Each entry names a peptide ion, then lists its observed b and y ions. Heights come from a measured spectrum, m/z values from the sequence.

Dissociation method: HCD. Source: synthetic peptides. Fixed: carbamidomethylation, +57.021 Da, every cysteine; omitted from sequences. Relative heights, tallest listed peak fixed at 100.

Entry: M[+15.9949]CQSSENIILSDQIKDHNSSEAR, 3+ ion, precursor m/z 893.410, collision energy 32
MZ = 175.119 I = 9 assignment = y1
MZ = 188.103 I = 1 assignment = y3 2+
MZ = 246.156 I = 29 assignment = y2
MZ = 308.073 I = 70 assignment = b2
MZ = 375.199 I = 2 assignment = y3
MZ = 400.686 I = 4 assignment = y7 2+
MZ = 436.132 I = 36 assignment = b3
MZ = 458.199 I = 1 assignment = y8 2+
MZ = 462.231 I = 6 assignment = y4
MZ = 522.247 I = 10 assignment = y9 2+
MZ = 523.164 I = 10 assignment = b4
MZ = 549.263 I = 13 assignment = y5
MZ = 578.789 I = 4 assignment = y10 2+
MZ = 610.196 I = 2 assignment = b5
MZ = 642.818 I = 11 assignment = y11 2+
MZ = 663.306 I = 17 assignment = y6
MZ = 700.332 I = 10 assignment = y12 2+
MZ = 739.239 I = 2 assignment = b6
MZ = 743.848 I = 39 assignment = y13 2+
MZ = 800.365 I = 100 assignment = y7
MZ = 800.390 I = 100 assignment = y14 2+
MZ = 853.281 I = 6 assignment = b7
MZ = 856.932 I = 59 assignment = y15 2+
MZ = 913.474 I = 22 assignment = y16 2+
MZ = 915.391 I = 38 assignment = y8
MZ = 966.366 I = 8 assignment = b8
MZ = 970.495 I = 29 assignment = y17 2+
MZ = 1035.016 I = 18 assignment = y18 2+
MZ = 1043.486 I = 34 assignment = y9
MZ = 1078.533 I = 42 assignment = y19 2+
MZ = 1122.049 I = 68 assignment = y20 2+
MZ = 1156.571 I = 11 assignment = y10
MZ = 1186.078 I = 21 assignment = y21 2+
MZ = 1192.534 I = 2 assignment = b10
MZ = 1266.093 I = 8 assignment = y22 2+
MZ = 1284.629 I = 12 assignment = y11
MZ = 1399.656 I = 8 assignment = y12
MZ = 1486.688 I = 24 assignment = y13
MZ = 1599.772 I = 19 assignment = y14
MZ = 1712.856 I = 7 assignment = y15

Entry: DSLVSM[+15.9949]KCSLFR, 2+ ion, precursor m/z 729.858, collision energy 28
MZ = 175.119 I = 20 assignment = y1
MZ = 203.066 I = 13 assignment = b2
MZ = 316.150 I = 91 assignment = b3
MZ = 322.187 I = 12 assignment = y2
MZ = 405.718 I = 2 assignment = y6 2+
MZ = 415.219 I = 26 assignment = b4
MZ = 435.271 I = 7 assignment = y3
MZ = 479.236 I = 3 assignment = y7 2+
MZ = 502.251 I = 8 assignment = b5
MZ = 522.303 I = 17 assignment = y4
MZ = 522.752 I = 48 assignment = y8 2+
MZ = 572.286 I = 50 assignment = y9 2+
MZ = 628.828 I = 35 assignment = y10 2+
MZ = 649.286 I = 4 assignment = b6
MZ = 672.344 I = 56 assignment = y11 2+
MZ = 682.334 I = 45 assignment = y5
MZ = 777.381 I = 3 assignment = b7
MZ = 810.429 I = 35 assignment = y6
MZ = 937.412 I = 5 assignment = b8
MZ = 957.464 I = 19 assignment = y7
MZ = 1024.444 I = 2 assignment = b9
MZ = 1044.496 I = 100 assignment = y8
MZ = 1137.528 I = 3 assignment = b10
MZ = 1143.565 I = 26 assignment = y9
MZ = 1256.649 I = 2 assignment = y10
MZ = 1284.596 I = 3 assignment = b11

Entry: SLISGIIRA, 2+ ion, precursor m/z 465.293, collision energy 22
MZ = 201.123 I = 56 assignment = b2
MZ = 246.156 I = 3 assignment = y2
MZ = 308.692 I = 1 assignment = y6 2+
MZ = 314.207 I = 25 assignment = b3
MZ = 359.240 I = 7 assignment = y3
MZ = 365.235 I = 36 assignment = y7 2+
MZ = 401.239 I = 9 assignment = b4
MZ = 420.769 I = 5 assignment = b8 2+
MZ = 421.777 I = 2 assignment = y8 2+
MZ = 458.261 I = 2 assignment = b5
MZ = 472.324 I = 5 assignment = y4
MZ = 529.346 I = 30 assignment = y5
MZ = 571.345 I = 3 assignment = b6
MZ = 616.378 I = 100 assignment = y6
MZ = 684.429 I = 1 assignment = b7
MZ = 729.462 I = 70 assignment = y7

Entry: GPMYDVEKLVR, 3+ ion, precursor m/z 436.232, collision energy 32
MZ = 155.081 I = 58 assignment = b2
MZ = 175.119 I = 28 assignment = y1
MZ = 258.187 I = 6 assignment = y4 2+
MZ = 274.187 I = 23 assignment = y2
MZ = 286.122 I = 4 assignment = b3
MZ = 322.708 I = 5 assignment = y5 2+
MZ = 372.242 I = 31 assignment = y6 2+
MZ = 387.271 I = 55 assignment = y3
MZ = 429.756 I = 39 assignment = y7 2+
MZ = 511.287 I = 89 assignment = y8 2+
MZ = 515.366 I = 67 assignment = y4
MZ = 564.212 I = 3 assignment = b5
MZ = 576.808 I = 73 assignment = y9 2+
MZ = 625.334 I = 2 assignment = y10 2+
MZ = 644.409 I = 73 assignment = y5
MZ = 663.281 I = 1 assignment = b6
MZ = 743.477 I = 48 assignment = y6
MZ = 858.504 I = 100 assignment = y7
MZ = 1021.568 I = 32 assignment = y8
MZ = 1152.608 I = 1 assignment = y9

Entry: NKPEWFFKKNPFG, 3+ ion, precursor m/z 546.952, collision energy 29
MZ = 223.108 I = 3 assignment = y2
MZ = 243.145 I = 6 assignment = b2
MZ = 320.160 I = 9 assignment = y3
MZ = 328.164 I = 1 assignment = b5 2+
MZ = 401.698 I = 1 assignment = b6 2+
MZ = 419.235 I = 3 assignment = y7 2+
MZ = 434.203 I = 3 assignment = y4
MZ = 469.241 I = 3 assignment = b4
MZ = 492.769 I = 2 assignment = y8 2+
MZ = 539.279 I = 1 assignment = b8 2+
MZ = 562.298 I = 4 assignment = y5
MZ = 585.808 I = 10 assignment = y9 2+
MZ = 603.327 I = 2 assignment = b9 2+
MZ = 650.330 I = 5 assignment = y10 2+
MZ = 655.320 I = 6 assignment = b5
MZ = 660.348 I = 2 assignment = b10 2+
MZ = 690.393 I = 5 assignment = y6
MZ = 698.856 I = 100 assignment = y11 2+
MZ = 762.904 I = 2 assignment = y12 2+
MZ = 802.388 I = 3 assignment = b6
MZ = 837.462 I = 7 assignment = y7
MZ = 984.530 I = 3 assignment = y8
MZ = 1077.552 I = 3 assignment = b8
MZ = 1170.609 I = 3 assignment = y9

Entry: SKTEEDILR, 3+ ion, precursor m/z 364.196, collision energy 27
MZ = 144.605 I = 1 assignment = y2 2+
MZ = 175.119 I = 32 assignment = y1
MZ = 201.147 I = 4 assignment = y3 2+
MZ = 216.134 I = 15 assignment = b2
MZ = 288.137 I = 2 assignment = b5 2+
MZ = 288.203 I = 100 assignment = y2
MZ = 317.182 I = 4 assignment = b3
MZ = 345.651 I = 2 assignment = b6 2+
MZ = 401.287 I = 38 assignment = y3
MZ = 446.225 I = 8 assignment = b4
MZ = 502.275 I = 2 assignment = y8 2+
MZ = 516.314 I = 36 assignment = y4
MZ = 575.267 I = 3 assignment = b5
MZ = 645.357 I = 7 assignment = y5
MZ = 690.294 I = 17 assignment = b6
MZ = 774.399 I = 2 assignment = y6
MZ = 875.447 I = 1 assignment = y7

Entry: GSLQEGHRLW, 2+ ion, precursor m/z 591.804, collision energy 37
MZ = 145.061 I = 8 assignment = b2
MZ = 205.097 I = 14 assignment = y1
MZ = 258.145 I = 7 assignment = b3
MZ = 318.181 I = 4 assignment = y2
MZ = 334.685 I = 3 assignment = y5 2+
MZ = 386.203 I = 3 assignment = b4
MZ = 433.217 I = 8 assignment = b8 2+
MZ = 474.282 I = 24 assignment = y3
MZ = 489.759 I = 4 assignment = b9 2+
MZ = 515.246 I = 2 assignment = b5
MZ = 519.778 I = 4 assignment = y8 2+
MZ = 611.341 I = 27 assignment = y4
MZ = 668.363 I = 98 assignment = y5
MZ = 709.326 I = 2 assignment = b7
MZ = 797.405 I = 100 assignment = y6
MZ = 865.427 I = 6 assignment = b8
MZ = 925.464 I = 64 assignment = y7
MZ = 1038.548 I = 8 assignment = y8

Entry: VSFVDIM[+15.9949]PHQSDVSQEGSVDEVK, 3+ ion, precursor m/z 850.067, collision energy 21
MZ = 187.108 I = 18 assignment = b2
MZ = 334.176 I = 16 assignment = b3
MZ = 433.245 I = 9 assignment = b4
MZ = 548.271 I = 8 assignment = b5
MZ = 661.356 I = 7 assignment = b6
MZ = 733.373 I = 12 assignment = y7
MZ = 808.391 I = 9 assignment = b7
MZ = 862.415 I = 16 assignment = y8
MZ = 870.905 I = 56 assignment = y16 2+
MZ = 944.423 I = 28 assignment = y17 2+
MZ = 1000.965 I = 28 assignment = y18 2+
MZ = 1058.479 I = 100 assignment = y19 2+
MZ = 1077.506 I = 14 assignment = y10
MZ = 1108.013 I = 49 assignment = y20 2+
MZ = 1181.547 I = 31 assignment = y21 2+
MZ = 1225.063 I = 20 assignment = y22 2+

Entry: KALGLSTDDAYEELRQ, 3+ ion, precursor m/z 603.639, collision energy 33
MZ = 147.076 I = 100 assignment = y1
MZ = 200.139 I = 1 assignment = b2
MZ = 303.178 I = 4 assignment = y2
MZ = 313.223 I = 1 assignment = b3
MZ = 370.245 I = 1 assignment = b4
MZ = 416.262 I = 7 assignment = y3
MZ = 419.209 I = 1 assignment = y6 2+
MZ = 451.235 I = 1 assignment = b9 2+
MZ = 483.329 I = 3 assignment = b5
MZ = 486.753 I = 1 assignment = b10 2+
MZ = 545.304 I = 10 assignment = y4
MZ = 570.361 I = 1 assignment = b6
MZ = 671.409 I = 1 assignment = b7
MZ = 674.347 I = 14 assignment = y5
MZ = 786.436 I = 1 assignment = b8
MZ = 831.920 I = 1 assignment = b15 2+
MZ = 837.410 I = 5 assignment = y6
MZ = 901.463 I = 3 assignment = b9
MZ = 908.447 I = 1 assignment = y7
MZ = 972.500 I = 3 assignment = b10
MZ = 1023.474 I = 1 assignment = y8
MZ = 1135.563 I = 1 assignment = b11
MZ = 1138.501 I = 1 assignment = y9

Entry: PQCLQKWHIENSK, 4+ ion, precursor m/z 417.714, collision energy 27
MZ = 147.113 I = 75 assignment = y1
MZ = 226.119 I = 60 assignment = b2
MZ = 234.145 I = 36 assignment = y2
MZ = 295.661 I = 24 assignment = y5 2+
MZ = 348.188 I = 40 assignment = y3
MZ = 386.149 I = 87 assignment = b3
MZ = 457.230 I = 26 assignment = y7 2+
MZ = 471.237 I = 17 assignment = b7 2+
MZ = 477.230 I = 100 assignment = y4
MZ = 481.578 I = 20 assignment = y11 3+
MZ = 499.233 I = 32 assignment = b4
MZ = 521.277 I = 38 assignment = y8 2+
MZ = 539.766 I = 47 assignment = b8 2+
MZ = 585.307 I = 20 assignment = y9 2+
MZ = 590.314 I = 66 assignment = y5
MZ = 727.373 I = 30 assignment = y6

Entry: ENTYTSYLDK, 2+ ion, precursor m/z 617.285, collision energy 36
MZ = 147.113 I = 36 assignment = y1
MZ = 244.093 I = 27 assignment = b2
MZ = 262.140 I = 95 assignment = y2
MZ = 345.140 I = 9 assignment = b3
MZ = 375.224 I = 62 assignment = y3
MZ = 538.287 I = 39 assignment = y4
MZ = 625.319 I = 59 assignment = y5
MZ = 726.367 I = 100 assignment = y6
MZ = 889.430 I = 35 assignment = y7
MZ = 990.478 I = 19 assignment = y8
MZ = 1104.521 I = 1 assignment = y9

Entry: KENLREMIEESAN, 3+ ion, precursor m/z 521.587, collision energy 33
MZ = 133.061 I = 100 assignment = y1
MZ = 204.098 I = 9 assignment = y2
MZ = 258.145 I = 1 assignment = b2
MZ = 291.130 I = 1 assignment = y3
MZ = 385.711 I = 1 assignment = b6 2+
MZ = 451.232 I = 7 assignment = b7 2+
MZ = 485.272 I = 1 assignment = b4
MZ = 507.774 I = 12 assignment = b8 2+
MZ = 572.295 I = 17 assignment = b9 2+
MZ = 636.816 I = 17 assignment = b10 2+
MZ = 641.373 I = 1 assignment = b5
MZ = 653.309 I = 1 assignment = y11 2+
MZ = 680.332 I = 15 assignment = b11 2+
MZ = 715.851 I = 4 assignment = b12 2+
MZ = 770.416 I = 1 assignment = b6
MZ = 901.456 I = 3 assignment = b7
MZ = 1014.540 I = 3 assignment = b8
MZ = 1143.583 I = 2 assignment = b9
MZ = 1272.625 I = 1 assignment = b10

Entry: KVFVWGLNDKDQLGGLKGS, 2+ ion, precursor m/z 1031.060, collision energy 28
MZ = 228.171 I = 8 assignment = b2
MZ = 291.166 I = 54 assignment = y3
MZ = 375.239 I = 19 assignment = b3
MZ = 404.250 I = 11 assignment = y4
MZ = 461.272 I = 19 assignment = y5
MZ = 474.307 I = 56 assignment = b4
MZ = 518.293 I = 43 assignment = y6
MZ = 631.377 I = 17 assignment = y7
MZ = 660.387 I = 45 assignment = b5
MZ = 717.408 I = 9 assignment = b6
MZ = 759.436 I = 32 assignment = y8
MZ = 794.410 I = 15 assignment = y15 2+
MZ = 829.438 I = 10 assignment = b15 2+
MZ = 830.492 I = 30 assignment = b7
MZ = 843.944 I = 26 assignment = y16 2+
MZ = 874.463 I = 14 assignment = y9
MZ = 885.981 I = 39 assignment = b16 2+
MZ = 917.478 I = 91 assignment = y17 2+
MZ = 944.535 I = 13 assignment = b8
MZ = 950.028 I = 100 assignment = b17 2+
MZ = 967.013 I = 22 assignment = y18 2+
MZ = 978.539 I = 52 assignment = b18 2+
MZ = 1002.558 I = 36 assignment = y10
MZ = 1059.562 I = 23 assignment = b9
MZ = 1117.585 I = 9 assignment = y11
MZ = 1187.657 I = 6 assignment = b10
MZ = 1231.628 I = 26 assignment = y12
MZ = 1302.684 I = 16 assignment = b11
MZ = 1344.712 I = 11 assignment = y13
MZ = 1401.733 I = 46 assignment = y14
MZ = 1430.743 I = 10 assignment = b12
MZ = 1587.812 I = 15 assignment = y15